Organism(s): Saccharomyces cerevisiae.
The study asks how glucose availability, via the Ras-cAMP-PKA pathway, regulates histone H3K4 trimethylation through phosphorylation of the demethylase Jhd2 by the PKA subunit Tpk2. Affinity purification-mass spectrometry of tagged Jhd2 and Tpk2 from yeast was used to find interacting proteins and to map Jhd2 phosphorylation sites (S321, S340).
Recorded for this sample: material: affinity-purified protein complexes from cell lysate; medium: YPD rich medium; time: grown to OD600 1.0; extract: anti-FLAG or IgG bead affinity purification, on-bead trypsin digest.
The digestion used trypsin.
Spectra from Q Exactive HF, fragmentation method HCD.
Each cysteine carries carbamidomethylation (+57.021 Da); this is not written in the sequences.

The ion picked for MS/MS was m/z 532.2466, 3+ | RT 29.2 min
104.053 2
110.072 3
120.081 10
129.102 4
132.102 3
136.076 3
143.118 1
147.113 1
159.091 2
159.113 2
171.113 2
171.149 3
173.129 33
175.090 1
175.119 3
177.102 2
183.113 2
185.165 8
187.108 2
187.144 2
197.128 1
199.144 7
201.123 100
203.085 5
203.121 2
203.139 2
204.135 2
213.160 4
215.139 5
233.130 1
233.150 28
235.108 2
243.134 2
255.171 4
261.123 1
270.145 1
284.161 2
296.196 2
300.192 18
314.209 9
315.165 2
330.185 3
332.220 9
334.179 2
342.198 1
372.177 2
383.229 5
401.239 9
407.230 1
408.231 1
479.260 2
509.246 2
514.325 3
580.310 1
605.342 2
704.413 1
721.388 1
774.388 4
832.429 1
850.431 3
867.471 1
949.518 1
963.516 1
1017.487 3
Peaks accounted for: Imm-F (120.081), y6 (774.388), Imm-H (110.072), Imm-Y (136.076), y8 (1017.487), y1 (175.119), b2 (187.108), a2 (159.113), Imm-W (159.091), y8^2 (509.246), y4 (580.310)
Possible sequences:
1) VSDFEGWGHEYIR (confidence 0.50)
Measured neutral mass: 1593.718 Da